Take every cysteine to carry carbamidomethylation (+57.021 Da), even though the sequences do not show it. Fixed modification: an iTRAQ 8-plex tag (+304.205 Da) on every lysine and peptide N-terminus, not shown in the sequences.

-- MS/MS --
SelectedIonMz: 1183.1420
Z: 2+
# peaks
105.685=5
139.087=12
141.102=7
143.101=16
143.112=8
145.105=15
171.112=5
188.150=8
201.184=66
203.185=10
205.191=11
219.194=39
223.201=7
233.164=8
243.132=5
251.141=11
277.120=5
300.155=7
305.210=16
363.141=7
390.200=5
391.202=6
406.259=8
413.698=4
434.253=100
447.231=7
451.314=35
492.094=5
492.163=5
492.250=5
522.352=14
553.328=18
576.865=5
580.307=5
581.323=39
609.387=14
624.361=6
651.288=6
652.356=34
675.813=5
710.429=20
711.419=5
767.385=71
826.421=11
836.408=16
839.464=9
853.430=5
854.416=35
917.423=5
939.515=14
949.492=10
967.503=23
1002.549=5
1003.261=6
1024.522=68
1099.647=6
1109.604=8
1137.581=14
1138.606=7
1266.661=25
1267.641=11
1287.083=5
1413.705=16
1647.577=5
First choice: EFADSLGIEFLETSAK - almost certain
Mods: only the fixed ones
Elemental formula: C93[13C]14H169N23[15N]2O34
Calculated mass: 2364.2674 Da
Cleavages seen: 14 of 15
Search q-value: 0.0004
Source protein: Uncharacterized protein (PTTT1_LOCUS22837, A0A8J9S6A1)
Protein's organism: Phaeodactylum tricornutum
Precursor neutral mass: 2364.269 Da
Annotated peaks:
451.31: y1
522.35: y2
609.39: y3
710.43: y4
839.46: y5
1099.65: y7
434.25: b1
581.32: b2
652.36: b3
767.39: b4
854.42: b5
967.50: b6
1024.52: b7
1266.66: b9
1413.71: b10
836.41: b5-18
949.49: b6-18
406.26: a1
553.33: a2
624.36: a3
826.42: a5
171.11: LG internal
243.13: IE internal
300.16: GIE internal
390.20: IEF internal
305.21: tag ion

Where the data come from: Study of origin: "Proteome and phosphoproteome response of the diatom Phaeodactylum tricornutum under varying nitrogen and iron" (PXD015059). Organism of origin: Phaeodactylum tricornutum. Recorded for this sample: material: cells. The digest was prepared with trypsin. These spectra were measured on LTQ Orbitrap Velos.